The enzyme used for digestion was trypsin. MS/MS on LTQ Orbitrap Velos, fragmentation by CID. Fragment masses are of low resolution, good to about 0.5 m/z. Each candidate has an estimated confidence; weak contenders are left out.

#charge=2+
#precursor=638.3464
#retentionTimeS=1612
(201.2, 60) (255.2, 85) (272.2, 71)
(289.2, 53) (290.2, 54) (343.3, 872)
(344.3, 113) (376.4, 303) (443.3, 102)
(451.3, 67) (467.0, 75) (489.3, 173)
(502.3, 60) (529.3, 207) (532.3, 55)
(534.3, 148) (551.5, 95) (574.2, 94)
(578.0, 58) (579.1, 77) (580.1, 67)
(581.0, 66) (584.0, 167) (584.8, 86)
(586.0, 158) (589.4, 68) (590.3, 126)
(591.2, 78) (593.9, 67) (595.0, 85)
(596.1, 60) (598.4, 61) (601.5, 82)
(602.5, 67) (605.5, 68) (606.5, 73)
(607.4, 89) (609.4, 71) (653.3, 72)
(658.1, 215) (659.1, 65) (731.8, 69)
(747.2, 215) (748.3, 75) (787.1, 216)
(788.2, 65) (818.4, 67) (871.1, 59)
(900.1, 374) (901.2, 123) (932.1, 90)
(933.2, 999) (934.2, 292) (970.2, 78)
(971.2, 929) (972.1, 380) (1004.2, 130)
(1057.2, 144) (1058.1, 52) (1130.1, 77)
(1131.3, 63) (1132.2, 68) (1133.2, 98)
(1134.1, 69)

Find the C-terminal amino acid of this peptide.
Arginine, i.e. R.

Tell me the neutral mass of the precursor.
1274.678 Da, found by subtracting 1.00728 from the m/z and multiplying the difference by 2.

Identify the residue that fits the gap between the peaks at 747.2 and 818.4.
Gap: 71.2 | Match: alanine (A) | Residue mass: 71.0

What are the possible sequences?
[iTRAQ8plex]-ALEEADAPR - high, 99%

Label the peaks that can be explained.
343.3,y3
376.4,b1
489.3,b2
529.3,y5
590.3,a3
658.1,y6
659.1,y6 13C
747.2,b4
748.3,b4 13C
787.1,y7
788.2,y7 13C
818.4,b5
900.1,y8
901.2,y8 13C
933.2,b6
934.2,b6 13C
1004.2,b7

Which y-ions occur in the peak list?
y3, y5, y6, y7 and y8.